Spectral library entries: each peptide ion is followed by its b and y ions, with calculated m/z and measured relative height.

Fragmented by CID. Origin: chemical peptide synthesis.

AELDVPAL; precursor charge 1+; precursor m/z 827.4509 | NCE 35
mz 300.1918 intens 240 "y3"
mz 314.1711 intens 70 "b3"
mz 399.2602 intens 30 "y4"
mz 429.1980 intens 60 "b4"
mz 514.2871 intens 20 "y5"
mz 528.2664 intens 999 "b5"
mz 625.3192 intens 20 "b6"
mz 627.3712 intens 60 "y6"
mz 696.3563 intens 100 "b7"

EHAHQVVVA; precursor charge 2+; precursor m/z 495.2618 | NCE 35
mz 189.1234 intens 110 "y2"
mz 288.1918 intens 20 "y3"
mz 351.6695 intens 20 "b6²⁺"
mz 387.2602 intens 50 "y4"
mz 401.2037 intens 270 "b7²⁺"
mz 430.7405 intens 10 "y8²⁺"
mz 450.7379 intens 999 "b8²⁺"
mz 475.2048 intens 10 "b4"
mz 702.3318 intens 40 "b6"
mz 801.4002 intens 220 "b7"

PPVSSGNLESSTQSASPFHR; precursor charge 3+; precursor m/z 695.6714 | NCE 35
mz 230.1268 intens 23 "y3²⁺"
mz 278.6532 intens 68 "y4²⁺"
mz 294.1812 intens 91 "b3"
mz 312.1779 intens 91 "y2"
mz 322.1692 intens 68 "y5²⁺"
mz 357.6877 intens 136 "y6²⁺"
mz 381.2133 intens 182 "b4"
mz 401.2037 intens 136 "y7²⁺"
mz 459.2463 intens 204 "y3"
mz 465.2330 intens 159 "y8²⁺"
mz 468.2453 intens 113 "b5"
mz 515.7569 intens 159 "y9²⁺"
mz 525.2667 intens 204 "b6"
mz 556.2991 intens 658 "y4"
mz 559.2729 intens 250 "y10²⁺"
mz 602.7889 intens 386 "y11²⁺"
mz 639.3097 intens 681 "b7"
mz 643.3311 intens 999 "y5"
mz 667.3102 intens 999 "y12²⁺"
mz 714.3682 intens 454 "y6"
mz 723.8522 intens 91 "y13²⁺"
mz 752.3937 intens 363 "b8"
mz 780.8737 intens 113 "y14²⁺"
mz 801.4002 intens 817 "y7"
mz 809.3844 intens 159 "y15²⁺"
mz 852.9005 intens 182 "y16²⁺"
mz 881.4363 intens 409 "b9"
mz 896.4164 intens 522 "y17²⁺"
mz 929.4588 intens 454 "y8"
mz 945.9507 intens 113 "y18²⁺"
mz 955.9476 intens 182 "b19²⁺"
mz 968.4683 intens 227 "b10"
mz 994.4771 intens 318 "y19²⁺"
mz 1030.5065 intens 136 "y9"
mz 1055.5004 intens 136 "b11"
mz 1117.5385 intens 113 "y10"
mz 1156.5481 intens 136 "b12"
mz 1204.5706 intens 91 "y11"
mz 1284.6067 intens 68 "b13"
mz 1371.6387 intens 23 "b14"
mz 1529.7078 intens 45 "b16"

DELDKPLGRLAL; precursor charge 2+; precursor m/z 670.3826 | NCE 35
mz 245.0768 intens 110 "b2"
mz 358.1609 intens 50 "b3"
mz 370.2449 intens 20 "y7²⁺"
mz 434.7242 intens 170 "b8²⁺"
mz 472.3242 intens 20 "y4"
mz 473.1878 intens 100 "b4"
mz 491.8058 intens 50 "y9²⁺"
mz 512.7747 intens 30 "b9²⁺"
mz 529.3456 intens 90 "y5"
mz 548.3478 intens 130 "y10²⁺"
mz 569.3168 intens 80 "b10²⁺"
mz 601.2828 intens 20 "b5"
mz 604.8353 intens 350 "b11²⁺"
mz 612.8691 intens 310 "y11²⁺"
mz 642.4297 intens 290 "y6"
mz 739.4825 intens 999 "y7"
mz 811.4196 intens 20 "b7"
mz 867.5775 intens 160 "y8"
mz 868.4411 intens 70 "b8"
mz 982.6044 intens 90 "y9"
mz 1024.5422 intens 20 "b9"
mz 1095.6885 intens 10 "y10"

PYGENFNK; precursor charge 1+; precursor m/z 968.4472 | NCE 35
mz 318.1448 intens 20 "b3"
mz 408.2242 intens 50 "y3"
mz 447.1874 intens 190 "b4"
mz 522.2671 intens 340 "y4"
mz 561.2303 intens 130 "b5"
mz 651.3097 intens 70 "y5"
mz 708.3311 intens 999 "y6"
mz 822.3417 intens 430 "b7"
mz 871.3945 intens 170 "y7"

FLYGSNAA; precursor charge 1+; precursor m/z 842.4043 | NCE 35
mz 261.1598 intens 10 "b2"
mz 362.1670 intens 10 "y4"
mz 419.1885 intens 90 "y5"
mz 424.2231 intens 30 "b3"
mz 481.2445 intens 40 "b4"
mz 568.2766 intens 100 "b5"
mz 582.2518 intens 669 "y6"
mz 682.3195 intens 200 "b6"
mz 695.3359 intens 20 "y7"
mz 753.3566 intens 999 "b7"

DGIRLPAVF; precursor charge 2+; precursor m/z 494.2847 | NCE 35
mz 166.0863 intens 360 "y1"
mz 265.1547 intens 90 "y2"
mz 286.1397 intens 30 "b3"
mz 408.2605 intens 10 "y7²⁺"
mz 411.7452 intens 739 "b8²⁺"
mz 433.2445 intens 120 "y4"
mz 442.2408 intens 30 "b4"
mz 546.3286 intens 30 "y5"
mz 555.3250 intens 120 "b5"
mz 702.4297 intens 70 "y6"
mz 723.4148 intens 170 "b7"
mz 822.4832 intens 999 "b8"

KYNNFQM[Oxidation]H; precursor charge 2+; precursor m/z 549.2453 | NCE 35
mz 156.0768 intens 154 "y1"
mz 292.1656 intens 128 "b2"
mz 303.1122 intens 282 "y2"
mz 406.2085 intens 77 "b3"
mz 431.1707 intens 179 "y3"
mz 471.7105 intens 77 "b7²⁺"
mz 485.1978 intens 205 "y7²⁺"
mz 520.2514 intens 102 "b4"
mz 578.2391 intens 307 "y4"
mz 667.3198 intens 179 "b5"
mz 692.2820 intens 307 "y5"
mz 795.3784 intens 384 "b6"
mz 806.3250 intens 615 "y6"
mz 942.4138 intens 871 "b7"
mz 969.3883 intens 999 "y7"

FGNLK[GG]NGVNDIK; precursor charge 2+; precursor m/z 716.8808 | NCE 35
mz 260.1969 intens 300 "y2"
mz 319.1401 intens 250 "b3"
mz 375.2238 intens 110 "y3"
mz 432.2242 intens 120 "b4"
mz 472.7511 intens 20 "b8²⁺"
mz 489.2667 intens 380 "y4"
mz 501.2724 intens 110 "y8²⁺"
mz 529.7725 intens 30 "b9²⁺"
mz 557.8144 intens 170 "y9²⁺"
mz 587.2860 intens 50 "b10²⁺"
mz 588.3351 intens 100 "y5"
mz 614.8359 intens 340 "y10²⁺"
mz 643.8280 intens 180 "b11²⁺"
mz 645.3566 intens 470 "y6"
mz 674.3621 intens 589 "b5"
mz 759.3995 intens 999 "y7"
mz 788.4050 intens 220 "b6"
mz 845.4265 intens 40 "b7"
mz 944.4948 intens 240 "b8"
mz 1001.5374 intens 549 "y8"
mz 1058.5377 intens 100 "b9"
mz 1114.6215 intens 130 "y9"
mz 1173.5647 intens 470 "b10"
mz 1285.6859 intens 10 "y11"
mz 1286.6488 intens 240 "b11"

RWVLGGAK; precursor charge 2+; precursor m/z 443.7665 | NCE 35
mz 147.1128 intens 160 "y1"
mz 218.1499 intens 50 "y2"
mz 275.1714 intens 60 "y3"
mz 332.1928 intens 180 "y4"
mz 335.1952 intens 30 "b6²⁺"
mz 343.1877 intens 30 "b2"
mz 370.7137 intens 10 "b7²⁺"
mz 544.3453 intens 60 "y6"
mz 555.3401 intens 220 "b4"
mz 612.3616 intens 90 "b5"
mz 669.3831 intens 300 "b6"
mz 730.4246 intens 160 "y7"
mz 740.4202 intens 999 "b7"

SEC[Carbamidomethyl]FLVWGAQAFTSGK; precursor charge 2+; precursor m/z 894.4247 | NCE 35
mz 291.1663 intens 30 "y3"
mz 377.1125 intens 30 "b3"
mz 392.2140 intens 60 "y4"
mz 405.2112 intens 20 "y8²⁺"
mz 524.1810 intens 30 "b4"
mz 539.2824 intens 120 "y5"
mz 576.2958 intens 10 "y11²⁺"
mz 610.3195 intens 140 "y6"
mz 632.8379 intens 10 "y12²⁺"
mz 637.2650 intens 150 "b5"
mz 706.3721 intens 30 "y13²⁺"
mz 736.3334 intens 320 "b6"
mz 738.3781 intens 180 "y7"
mz 786.3874 intens 100 "y14²⁺"
mz 809.4152 intens 200 "y8"
mz 850.9087 intens 180 "y15²⁺"
mz 866.4366 intens 899 "y9"
mz 922.4128 intens 230 "b7"
mz 979.4342 intens 110 "b8"
mz 1050.4713 intens 80 "b9"
mz 1052.5160 intens 999 "y10"
mz 1151.5844 intens 260 "y11"
mz 1178.5299 intens 130 "b10"
mz 1249.5670 intens 80 "b11"
mz 1264.6685 intens 90 "y12"
mz 1396.6354 intens 100 "b12"
mz 1411.7368 intens 50 "y13"
mz 1497.6831 intens 70 "b13"
mz 1571.7675 intens 20 "y14"
mz 1584.7151 intens 40 "b14"
mz 1641.7366 intens 10 "b15"

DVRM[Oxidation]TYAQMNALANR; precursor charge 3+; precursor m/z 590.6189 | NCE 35
mz 175.1190 intens 33 "y1"
mz 237.1452 intens 22 "y4²⁺"
mz 272.6637 intens 43 "y5²⁺"
mz 289.1619 intens 152 "y2"
mz 329.6852 intens 54 "y6²⁺"
mz 360.1990 intens 782 "y3"
mz 371.2037 intens 43 "b3"
mz 391.6787 intens 43 "b6²⁺"
mz 395.2054 intens 195 "y7²⁺"
mz 427.1973 intens 206 "b7²⁺"
mz 459.2347 intens 152 "y8²⁺"
mz 473.2831 intens 945 "y4"
mz 491.2266 intens 456 "b8²⁺"
mz 494.7533 intens 65 "y9²⁺"
mz 518.2391 intens 119 "b4"
mz 544.3202 intens 380 "y5"
mz 556.7468 intens 467 "b9²⁺"
mz 576.2849 intens 87 "y10²⁺"
mz 613.7682 intens 185 "b10²⁺"
mz 619.2868 intens 65 "b5"
mz 626.8088 intens 33 "y11²⁺"
mz 649.2868 intens 999 "b11²⁺"
mz 658.3631 intens 782 "y6"
mz 700.3265 intens 43 "y12²⁺"
mz 705.8289 intens 847 "b12²⁺"
mz 741.3474 intens 402 "b13²⁺"
mz 778.3770 intens 76 "y13²⁺"
mz 782.3502 intens 163 "b6"
mz 789.4036 intens 358 "y7"
mz 798.3689 intens 119 "b14²⁺"
mz 827.9113 intens 11 "y14²⁺"
mz 853.3873 intens 174 "b7"
mz 917.4622 intens 98 "y8"
mz 981.4459 intens 217 "b8"
mz 988.4993 intens 54 "y9"
mz 1112.4863 intens 43 "b9"

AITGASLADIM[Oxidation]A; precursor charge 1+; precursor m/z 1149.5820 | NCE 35
mz 414.2347 intens 10 "b5"
mz 465.2014 intens 30 "y4"
mz 501.2667 intens 60 "b6"
mz 536.2385 intens 50 "y5"
mz 614.3508 intens 120 "b7"
mz 649.3225 intens 50 "y6"
mz 685.3879 intens 180 "b8"
mz 736.3546 intens 110 "y7"
mz 800.4149 intens 689 "b9"
mz 807.3917 intens 20 "y8"
mz 864.4131 intens 50 "y9"
mz 913.4989 intens 999 "b10"
mz 965.4608 intens 160 "y10"
mz 1060.5343 intens 509 "b11"